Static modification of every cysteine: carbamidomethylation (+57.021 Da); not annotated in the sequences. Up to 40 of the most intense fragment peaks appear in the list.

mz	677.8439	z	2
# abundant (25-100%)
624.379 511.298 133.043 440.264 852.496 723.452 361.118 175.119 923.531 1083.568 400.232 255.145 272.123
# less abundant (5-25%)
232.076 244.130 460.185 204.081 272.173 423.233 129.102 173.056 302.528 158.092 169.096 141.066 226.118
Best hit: DGVCAEVIAPAPR
How sure: high
Chemical formula: C57H95N17O19S
Share of listed intensity explained: 91%
Bonds covered: 10 of 12
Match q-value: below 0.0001
Measured neutral mass: 1353.673 Da
Fragment matches:
- 133.043: C(cam) immonium
- 158.092: y1-NH3
- 169.096: internal AP
- 173.056: b2
- 175.119: y1
- 204.081: internal CA-CO
- 232.076: internal CA
- 244.130: a3
- 255.145: y2-NH3
- 272.123: b3
- 272.173: y2
- 361.118: internal CAE
- 423.233: y4-NH3
- 440.264: y4
- 460.185: internal VCAE
- 511.298: y5
- 624.379: y6
- 723.452: y7
- 852.496: y8
- 923.531: y9
- 1083.568: y10

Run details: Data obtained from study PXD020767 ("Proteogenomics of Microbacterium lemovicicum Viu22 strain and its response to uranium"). Derived from Microbacterium sp. LEw-1055. Recorded for this sample: strain: Viu22. Cleaved with trypsin. Instrument of acquisition: Q Exactive HF.